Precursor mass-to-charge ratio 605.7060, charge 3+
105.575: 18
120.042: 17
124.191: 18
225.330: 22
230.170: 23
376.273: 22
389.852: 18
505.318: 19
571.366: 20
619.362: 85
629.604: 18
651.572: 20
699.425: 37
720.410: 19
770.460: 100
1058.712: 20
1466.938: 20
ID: (tmt)-DILQALVLTGGEK(tmt)
ID confidence: 0.99
Modified residues: a TMT 6/10/11-plex tag on the N-terminus and a TMT 6/10/11-plex tag on K13 | Chemical formula: C76[13C]8H145N17[15N]2O24 | Theoretical neutral mass: 1814.0919 Da | Precursor error: +2.4 ppm | Intensity explained: 66% | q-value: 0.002 | Protein match: 5'-AMP-activated protein kinase subunit gamma-1 (PRKAG1, P54619) | Protein positions: 317-329 | Taxon: Homo sapiens | Observed mass: 1814.096 Da | Termini: one end was not made by the enzyme
Fragment matches:
- b5, 770.460
- y4, 619.362
- b4, 699.425
- tag ion, 230.170
- y1, 376.273
- b3, 571.366
- y2, 505.318
- y5, 720.410

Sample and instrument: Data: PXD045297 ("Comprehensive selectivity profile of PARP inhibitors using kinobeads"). Sample: Homo sapiens. Kinobeads competition pull-down with PARP inhibitors (olaparib, talazoparib, niraparib) in a lysate mix of human cell lines and placenta, in a 9-point dose-response with TMT quantification. The aim is to find kinase off-targets of each inhibitor. The sample: material: lysate mix of HEK293, K-562, HepG2 cells and placenta; method: kinobeads pull-down, TMT labelled. Digest: trypsin.